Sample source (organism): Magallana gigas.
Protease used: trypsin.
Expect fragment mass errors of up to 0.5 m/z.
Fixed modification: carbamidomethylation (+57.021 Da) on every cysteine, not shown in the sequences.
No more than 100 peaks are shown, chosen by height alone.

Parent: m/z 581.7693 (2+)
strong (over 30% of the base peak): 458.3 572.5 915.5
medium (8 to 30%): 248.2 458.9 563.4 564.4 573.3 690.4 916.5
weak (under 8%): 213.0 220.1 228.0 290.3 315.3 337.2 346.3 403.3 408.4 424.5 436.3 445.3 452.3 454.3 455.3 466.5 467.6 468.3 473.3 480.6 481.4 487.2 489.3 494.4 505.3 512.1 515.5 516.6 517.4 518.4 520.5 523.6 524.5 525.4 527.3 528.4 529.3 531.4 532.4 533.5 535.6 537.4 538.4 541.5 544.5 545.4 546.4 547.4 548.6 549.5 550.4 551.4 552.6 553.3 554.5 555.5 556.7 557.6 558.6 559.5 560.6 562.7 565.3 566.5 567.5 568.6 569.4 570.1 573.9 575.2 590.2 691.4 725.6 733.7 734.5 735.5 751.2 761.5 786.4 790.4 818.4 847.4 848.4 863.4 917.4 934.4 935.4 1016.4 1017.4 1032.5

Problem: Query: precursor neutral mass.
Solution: That works out to 1161.524 Da: (m/z − 1.00728) × 2.

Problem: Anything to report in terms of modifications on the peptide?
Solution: Nope.

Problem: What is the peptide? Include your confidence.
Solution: SCPGAGQQMVK (99%)

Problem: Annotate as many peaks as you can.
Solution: b2 = 248.2 | y9(2+) = 458.3 | b5 = 473.3 | prec-H2O(2+) = 572.5 | y6 = 690.4 | y6 isotope = 691.4 | y8 = 818.4 | y9 = 915.5 | y9 isotope = 916.5 | b10 = 1016.4 | b10 isotope = 1017.4

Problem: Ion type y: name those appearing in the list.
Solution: y6, y8 and y9.

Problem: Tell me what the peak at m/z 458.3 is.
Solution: The peak at m/z 458.3 is the ion y9(2+), which here means the last 9 residues (PGAGQQMVK), charge 2+.